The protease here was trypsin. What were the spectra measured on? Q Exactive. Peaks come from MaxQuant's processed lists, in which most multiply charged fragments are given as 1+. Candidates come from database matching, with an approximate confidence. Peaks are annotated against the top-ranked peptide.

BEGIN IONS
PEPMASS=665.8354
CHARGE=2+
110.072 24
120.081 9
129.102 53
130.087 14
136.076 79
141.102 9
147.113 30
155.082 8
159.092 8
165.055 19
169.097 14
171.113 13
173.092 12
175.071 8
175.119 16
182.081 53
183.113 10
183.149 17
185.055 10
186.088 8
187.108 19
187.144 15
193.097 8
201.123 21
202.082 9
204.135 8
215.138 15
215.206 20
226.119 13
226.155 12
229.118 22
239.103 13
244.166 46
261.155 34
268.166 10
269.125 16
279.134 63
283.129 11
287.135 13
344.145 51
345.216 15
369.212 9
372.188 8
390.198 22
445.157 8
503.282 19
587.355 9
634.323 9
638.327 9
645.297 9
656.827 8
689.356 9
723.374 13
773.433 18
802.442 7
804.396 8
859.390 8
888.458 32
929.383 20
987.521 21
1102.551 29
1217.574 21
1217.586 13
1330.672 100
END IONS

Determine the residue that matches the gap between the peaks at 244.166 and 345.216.
That is a gap of 101.050, so it matches threonine (T) (residue mass 101.048).

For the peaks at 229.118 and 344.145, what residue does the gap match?
The two peaks differ by 115.027; this matches aspartate (D), residue mass 115.027.

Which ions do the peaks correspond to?
y1 +K 147.113, y2 +P 244.166, y3 +T 345.216, y5 +NK 587.355, y6 +W 773.433, y7 +D 888.458, y8 +V 987.521, y9 +D 1102.551, y10 +D 1217.574, b2 +ID 229.118, b3 +D 344.145, y1-H2O 129.102, y1-NH3 130.087, y2-H2O 226.155, a2 201.123, prec-H2O++ 656.827, prec 1330.672, int DDVD 445.157, imm W 159.092

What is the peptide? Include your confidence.
IDDVDWNKTPK
Conf.: 99%